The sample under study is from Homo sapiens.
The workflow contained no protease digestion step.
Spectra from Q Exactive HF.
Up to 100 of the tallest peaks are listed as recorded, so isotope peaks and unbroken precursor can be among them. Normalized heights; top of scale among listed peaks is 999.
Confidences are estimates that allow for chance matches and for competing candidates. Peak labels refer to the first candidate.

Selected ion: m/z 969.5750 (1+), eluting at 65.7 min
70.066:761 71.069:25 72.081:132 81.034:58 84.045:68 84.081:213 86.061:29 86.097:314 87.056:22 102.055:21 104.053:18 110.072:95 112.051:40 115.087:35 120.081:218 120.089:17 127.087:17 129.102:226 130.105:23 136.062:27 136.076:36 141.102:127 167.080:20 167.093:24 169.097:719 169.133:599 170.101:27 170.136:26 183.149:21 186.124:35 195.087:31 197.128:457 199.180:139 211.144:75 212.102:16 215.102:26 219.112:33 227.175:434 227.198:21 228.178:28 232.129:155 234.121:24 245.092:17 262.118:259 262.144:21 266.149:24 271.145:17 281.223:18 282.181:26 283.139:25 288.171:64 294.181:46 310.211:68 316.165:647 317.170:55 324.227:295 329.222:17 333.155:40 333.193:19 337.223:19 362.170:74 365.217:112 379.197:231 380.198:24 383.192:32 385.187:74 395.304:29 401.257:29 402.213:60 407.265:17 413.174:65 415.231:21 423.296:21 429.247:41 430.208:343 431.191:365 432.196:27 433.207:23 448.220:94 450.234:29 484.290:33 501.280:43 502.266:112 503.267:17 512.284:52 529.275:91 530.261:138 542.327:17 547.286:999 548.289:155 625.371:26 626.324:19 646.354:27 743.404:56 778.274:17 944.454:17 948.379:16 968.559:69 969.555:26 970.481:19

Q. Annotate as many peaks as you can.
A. imm P 70.066 | imm P isotope 71.069 | imm V 72.081 | imm L/I 86.097 | imm N 87.056 | imm F 120.081 | a2+ 199.180 | b2+ 227.175 | b2+ isotope 228.178 | y2+ 232.129 | internal PVP 294.181 | internal LPV 310.211 | internal PAF 316.165 | internal PAF isotope 317.170 | b3+ 324.227 | internal AFN 333.155 | internal PVPA 365.217 | y3+ 379.197 | y3+ isotope 380.198 | a4+ 395.304 | internal LPVP 407.265 | internal VPAF 415.231 | b4+ 423.296 | internal PAFN 430.208 | y4-NH3+ 433.207 | y4+ 450.234 | internal PVPAF 512.284 | y5-NH3+ 530.261 | y5+ 547.286 | y5+ isotope 548.289 | internal PVPAFN 626.324 | y6+ 646.354 | y7+ 743.404

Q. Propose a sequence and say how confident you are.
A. ILPVPAFNV (very strong)

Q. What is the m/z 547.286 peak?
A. That peak, m/z 547.286, is y5+: the last 5 residues (PAFNV), charge 1+.

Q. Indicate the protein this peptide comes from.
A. Gamma-enolase (ENO2, P09104), residues 144 to 152 (shared; other genes: 2).

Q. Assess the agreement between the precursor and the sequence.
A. Computed m/z 969.5768, giving -1.8 ppm error.

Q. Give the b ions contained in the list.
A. b2, b3 and b4.